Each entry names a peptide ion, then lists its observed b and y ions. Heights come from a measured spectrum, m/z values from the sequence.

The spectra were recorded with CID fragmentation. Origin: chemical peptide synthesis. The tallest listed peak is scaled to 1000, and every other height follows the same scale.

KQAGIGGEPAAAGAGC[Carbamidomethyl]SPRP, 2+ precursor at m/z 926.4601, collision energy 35
328.198; 27 b3
369.224; 68 y3
456.257; 54 y4
498.303; 108 b5
507.743; 54 y11++
526.280; 14 b12++
555.325; 27 b6
556.269; 41 y12++
590.309; 14 b14++
612.346; 68 b7
616.287; 54 y5
620.791; 27 y13++
649.301; 41 y14++
673.309; 135 y6
677.812; 41 y15++
698.836; 41 b16++
734.354; 14 y16++
741.389; 378 b8
742.352; 81 b17++
744.346; 95 y7
762.865; 54 y17++
790.878; 27 b18++
798.383; 68 y18++
801.367; 216 y8
838.442; 27 b9
862.413; 541 y19++
868.928; 230 b19++
872.404; 716 y9
909.479; 432 b10
943.441; 149 y10
980.516; 27 b11
1014.479; 27 y11
1051.553; 81 b12
1108.575; 27 b13
1111.531; 1000 y12
1179.612; 41 b14
1236.633; 41 b15
1240.574; 41 y13
1297.595; 122 y14
1354.617; 406 y15
1396.664; 27 b16
1467.701; 54 y16
1483.696; 27 b17
1524.722; 122 y17
1595.760; 189 y18

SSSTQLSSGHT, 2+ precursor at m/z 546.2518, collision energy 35
175.071; 75 b2
257.124; 50 y2
314.146; 125 y3
363.151; 75 b4
365.180; 25 y7++
401.178; 525 y4
415.704; 50 y8++
459.220; 425 y9++
486.723; 825 b10++
488.210; 1000 y5
491.210; 300 b5
502.736; 75 y10++
601.294; 725 y6
604.294; 375 b6
691.326; 225 b7
729.353; 275 y7
778.358; 100 b8
830.400; 200 y8
835.379; 25 b9
917.432; 300 y9
972.438; 50 b10

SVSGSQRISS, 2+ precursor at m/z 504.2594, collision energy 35
187.108; 244 b2
193.082; 222 y2
274.140; 89 b3
306.166; 67 y3
339.182; 22 y6++
351.680; 44 b7++
408.222; 111 b8++
411.209; 1000 y8++
418.193; 22 b5
451.738; 711 b9++
460.743; 67 y9++
462.267; 133 y4
546.252; 44 b6
590.326; 89 y5
677.358; 111 y6
702.353; 89 b7
734.379; 200 y7
815.437; 578 b8
821.411; 889 y8
902.469; 44 b9

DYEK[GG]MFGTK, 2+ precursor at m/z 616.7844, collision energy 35
226.629; 10 y4++
248.160; 30 y2
279.098; 100 b2
305.182; 180 y3
325.643; 10 b4++
391.163; 20 b5++
408.140; 40 b3
413.218; 10 y6++
452.250; 330 y4
464.697; 10 b6++
477.739; 160 y7++
493.208; 30 b7++
559.271; 1000 y8++
583.291; 400 y5
650.278; 110 b4
781.319; 100 b5
825.429; 310 y6
928.387; 150 b6
954.471; 240 y7
985.408; 40 b7
1086.456; 70 b8

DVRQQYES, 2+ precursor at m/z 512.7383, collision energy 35
215.103; 20 b2
235.092; 40 y2
371.204; 40 b3
395.696; 60 b6++
398.156; 60 y3
405.691; 10 y6++
460.217; 1000 b7++
499.262; 20 b4
627.321; 120 b5
654.273; 20 y5
790.384; 160 b6
810.374; 60 y6
919.427; 60 b7

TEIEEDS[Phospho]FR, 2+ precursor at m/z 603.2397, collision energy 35
175.119; 40 y1
231.098; 700 b2
322.187; 110 y2
344.182; 280 b3
367.131; 10 y5++
431.653; 60 y6++
473.224; 200 b4
488.195; 440 y7++
489.186; 180 y3
552.716; 70 y8++
717.294; 90 b6
733.255; 270 y5
862.298; 540 y6
884.292; 20 b7
975.382; 1000 y7
1031.360; 30 b8

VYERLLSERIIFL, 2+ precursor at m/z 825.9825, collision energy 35
279.170; 43 y2
548.283; 128 b4
573.817; 532 b9++
630.359; 1000 b10++
661.367; 340 b5
686.901; 298 b11++
694.917; 255 y11++
760.435; 511 b12++
774.451; 192 b6
776.448; 106 y12++
790.482; 85 y6
861.483; 64 b7
877.514; 192 y7
990.525; 426 b8
1103.682; 234 y9
1372.795; 21 b11

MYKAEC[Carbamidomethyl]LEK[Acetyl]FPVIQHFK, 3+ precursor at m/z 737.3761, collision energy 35
247.625; 20 b4++
280.153; 10 y4++
294.181; 50 y2
295.111; 30 b2
312.147; 20 b5++
336.695; 10 y5++
386.229; 10 y6++
392.162; 20 b6++
423.206; 30 b3
431.240; 70 y3
434.756; 240 y7++
494.243; 50 b4
508.290; 100 y8++
513.225; 30 b8++
559.299; 130 y4
593.343; 110 y9++
598.278; 200 b9++
623.286; 230 b5
657.864; 240 y10++
671.812; 250 b10++
672.383; 270 y5
714.406; 170 y11++
720.339; 510 b11++
769.873; 70 b12++
771.451; 100 y6
783.316; 40 b6
794.421; 70 y12++
826.415; 30 b13++
858.943; 80 y13++
868.504; 1000 y7
890.444; 50 b14++
894.461; 190 y14++
896.400; 120 b7
958.509; 220 y15++
958.974; 80 b15++
1015.572; 160 y8
1025.443; 70 b8
1032.508; 110 b16++
1040.040; 60 y16++
1185.678; 40 y9
1195.549; 80 b9
1342.617; 160 b10
1538.738; 10 b12

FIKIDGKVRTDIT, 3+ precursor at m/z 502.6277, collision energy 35
233.150; 140 y2
261.160; 50 b2
352.701; 20 y6++
389.255; 40 b3
401.745; 20 b7++
416.748; 30 y7++
445.259; 1000 y8++
449.224; 10 y4
451.279; 20 b8++
529.329; 30 b9++
559.314; 100 y10++
579.853; 30 b10++
605.325; 40 y5
617.366; 500 b5
623.362; 440 y11++
637.367; 380 b11++
674.387; 10 b6
679.904; 150 y12++
693.909; 640 b12++
704.394; 100 y6
802.482; 20 b7

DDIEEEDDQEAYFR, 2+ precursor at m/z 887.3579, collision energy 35
322.187; 460 y2
344.145; 100 b3
473.188; 180 b4
485.251; 1000 y3
556.288; 700 y4
586.746; 10 y9++
602.230; 230 b5
651.268; 20 y10++
685.330; 440 y5
715.789; 190 y11++
731.273; 320 b6
772.331; 320 y12++
813.389; 220 y6
829.844; 30 y13++
846.300; 190 b7
928.416; 340 y7
961.327; 140 b8
1043.443; 850 y8
1089.385; 200 b9
1172.485; 670 y9
1218.428; 440 b10
1289.465; 750 b11
1301.528; 650 y10
1430.571; 270 y11
1452.529; 540 b12
1599.597; 190 b13